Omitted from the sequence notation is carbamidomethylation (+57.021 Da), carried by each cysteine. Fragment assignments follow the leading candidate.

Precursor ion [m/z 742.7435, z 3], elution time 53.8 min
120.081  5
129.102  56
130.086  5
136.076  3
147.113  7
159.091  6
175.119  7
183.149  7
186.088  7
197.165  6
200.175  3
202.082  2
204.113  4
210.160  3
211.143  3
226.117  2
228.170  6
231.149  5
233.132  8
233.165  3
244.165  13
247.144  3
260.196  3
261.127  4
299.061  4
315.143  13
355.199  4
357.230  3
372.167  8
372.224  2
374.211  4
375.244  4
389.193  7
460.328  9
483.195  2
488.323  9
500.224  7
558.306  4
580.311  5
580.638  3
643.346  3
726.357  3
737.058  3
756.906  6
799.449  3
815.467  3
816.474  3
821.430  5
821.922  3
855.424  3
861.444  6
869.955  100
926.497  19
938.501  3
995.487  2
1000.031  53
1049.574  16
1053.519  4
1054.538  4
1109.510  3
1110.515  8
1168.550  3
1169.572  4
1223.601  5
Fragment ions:
* 175.119 = y1
* 374.211 = y3
* 799.449 = y7
* 643.346 = y11(2+)
* 756.906 = y13(2+)
* 821.430 = y14(2+)
* 869.955 = y15(2+)
* 926.497 = y16(2+)
* 1000.031 = y17(2+)
* 1049.574 = y18(2+)
* 228.170 = b2
* 375.244 = b3
* 488.323 = b4
* 1169.572 = y10-17
* 210.160 = b2-18
* 211.143 = b2-17
* 357.230 = b3-18
* 200.175 = a2
* 460.328 = a4
* 226.117 = PQ internal
* 247.144 = VF internal
* 120.081 = Imm-F
Peptide matches:
* KVFLPENIVCARPQSLAQR, 99%
Chemical formula: C98H164N30O27S
Backbone bonds with an ion: 10 of 18
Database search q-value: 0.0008
Observed mass: 2225.209 Da

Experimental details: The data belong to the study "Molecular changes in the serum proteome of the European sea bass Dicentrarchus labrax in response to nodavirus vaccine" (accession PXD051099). The sample material stems from Dicentrarchus labrax. Protease used: trypsin. Instrument = Orbitrap Exploris 480.